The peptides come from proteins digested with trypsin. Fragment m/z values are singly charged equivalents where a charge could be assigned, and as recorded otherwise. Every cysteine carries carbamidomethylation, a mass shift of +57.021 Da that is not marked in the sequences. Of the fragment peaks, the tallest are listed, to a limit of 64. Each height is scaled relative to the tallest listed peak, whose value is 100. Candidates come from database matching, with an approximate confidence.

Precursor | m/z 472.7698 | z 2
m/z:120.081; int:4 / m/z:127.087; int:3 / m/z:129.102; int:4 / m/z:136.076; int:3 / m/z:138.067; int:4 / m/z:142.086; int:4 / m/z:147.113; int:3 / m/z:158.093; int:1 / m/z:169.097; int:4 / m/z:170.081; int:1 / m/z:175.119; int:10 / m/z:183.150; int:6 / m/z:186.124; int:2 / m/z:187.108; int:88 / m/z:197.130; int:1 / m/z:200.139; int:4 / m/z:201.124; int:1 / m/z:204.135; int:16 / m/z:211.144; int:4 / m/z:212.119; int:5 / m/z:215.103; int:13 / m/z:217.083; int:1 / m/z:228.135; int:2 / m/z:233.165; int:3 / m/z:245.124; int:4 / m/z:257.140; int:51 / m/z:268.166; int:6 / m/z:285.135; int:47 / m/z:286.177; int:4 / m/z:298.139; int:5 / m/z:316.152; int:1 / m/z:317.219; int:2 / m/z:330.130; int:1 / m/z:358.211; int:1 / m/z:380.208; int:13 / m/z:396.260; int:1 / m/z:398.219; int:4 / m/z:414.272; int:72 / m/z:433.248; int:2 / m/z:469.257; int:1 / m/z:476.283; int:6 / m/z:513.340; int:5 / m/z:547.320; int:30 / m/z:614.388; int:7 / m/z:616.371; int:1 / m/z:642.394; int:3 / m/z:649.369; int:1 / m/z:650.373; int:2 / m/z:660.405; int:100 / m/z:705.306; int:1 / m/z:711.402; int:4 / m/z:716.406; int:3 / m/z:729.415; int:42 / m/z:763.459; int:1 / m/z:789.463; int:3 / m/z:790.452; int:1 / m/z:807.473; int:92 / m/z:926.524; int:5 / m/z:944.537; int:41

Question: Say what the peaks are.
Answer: 660.405 (y6) | 807.473 (y7) | 257.140 (a2) | 285.135 (b2) | 944.537 (prec) | 547.320 (y5) | 380.208 (b3-H2O) | 175.119 (y1) | 268.166 (int(IAT-H2O)) | 476.283 (y4) | 245.124 (y2-NH3) | 286.177 (int(IAT)) | 398.219 (b3) | 120.081 (F immonium) | 642.394 (y6-H2O) | 789.463 (y7-H2O) | 433.248 (int(FIAT)) | 201.124 (int(LS)) | 158.093 (y1-NH3) | 358.211 (y3-NH3) | 790.452 (y7-NH3) | 469.257 (b4)

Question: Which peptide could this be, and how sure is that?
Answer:
1) HFIATLSR, 0.99

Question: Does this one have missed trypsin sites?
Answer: There are none.

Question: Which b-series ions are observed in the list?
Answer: b2, b3 and b4.